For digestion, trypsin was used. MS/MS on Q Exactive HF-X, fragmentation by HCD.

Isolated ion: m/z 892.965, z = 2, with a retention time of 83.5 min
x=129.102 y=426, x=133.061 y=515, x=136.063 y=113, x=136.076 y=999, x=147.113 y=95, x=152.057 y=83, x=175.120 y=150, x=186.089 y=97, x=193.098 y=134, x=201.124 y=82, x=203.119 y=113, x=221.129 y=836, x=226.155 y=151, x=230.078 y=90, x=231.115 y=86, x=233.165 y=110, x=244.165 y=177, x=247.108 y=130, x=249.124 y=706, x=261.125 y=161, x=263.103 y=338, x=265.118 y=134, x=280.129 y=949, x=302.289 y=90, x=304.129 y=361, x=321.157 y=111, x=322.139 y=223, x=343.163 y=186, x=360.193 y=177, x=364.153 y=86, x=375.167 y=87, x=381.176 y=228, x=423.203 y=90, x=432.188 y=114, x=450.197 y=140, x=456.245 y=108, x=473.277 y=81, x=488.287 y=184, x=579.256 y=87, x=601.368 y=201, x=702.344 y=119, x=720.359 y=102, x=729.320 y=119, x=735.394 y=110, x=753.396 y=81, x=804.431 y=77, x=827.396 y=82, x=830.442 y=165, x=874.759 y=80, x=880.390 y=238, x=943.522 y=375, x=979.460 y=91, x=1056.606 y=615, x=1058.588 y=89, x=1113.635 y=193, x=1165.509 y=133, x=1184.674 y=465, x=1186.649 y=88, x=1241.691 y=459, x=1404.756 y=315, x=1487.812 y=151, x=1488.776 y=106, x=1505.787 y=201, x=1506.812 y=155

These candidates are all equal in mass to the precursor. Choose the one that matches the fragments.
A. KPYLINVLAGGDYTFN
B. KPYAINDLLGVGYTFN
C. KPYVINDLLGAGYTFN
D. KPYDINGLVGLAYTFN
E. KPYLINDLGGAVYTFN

The answer is C, KPYVINDLLGAGYTFN. A count of matched b and y ions gives 8 for A, 9 for B, 16 for C, 8 for D and 8 for E.

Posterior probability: 0.99
Fragment matches:
- imm Y, 136.08
- y2, 280.13
- int. TF-CO, 221.13
- int. TF, 249.12
- b9, 1056.61
- y1, 133.06
- b11, 1184.67
- b12, 1241.69
- b8, 943.52
- int. GYT-H2O, 304.13
- y2-NH3, 263.10
- b13, 1404.76
- y3, 381.18
- int. GYT, 322.14
- b14, 1505.79
- b5, 601.37
- b10, 1113.64
- int. IND, 343.16
- b4, 488.29
- int. PYV, 360.19
- b7, 830.44
- int. PY, 261.13
- b2, 226.16
- int. YT, 265.12
- int. YT-H2O, 247.11
- int. PYVIND, 702.34
- y7, 729.32
- int. INDL, 456.25
- b14-NH3, 1488.78
- int. GAG, 186.09
- int. ND, 230.08
- int. TF-H2O, 231.12
- y3-NH3, 364.15
- b14(2+), 753.40
- int. PYVI, 473.28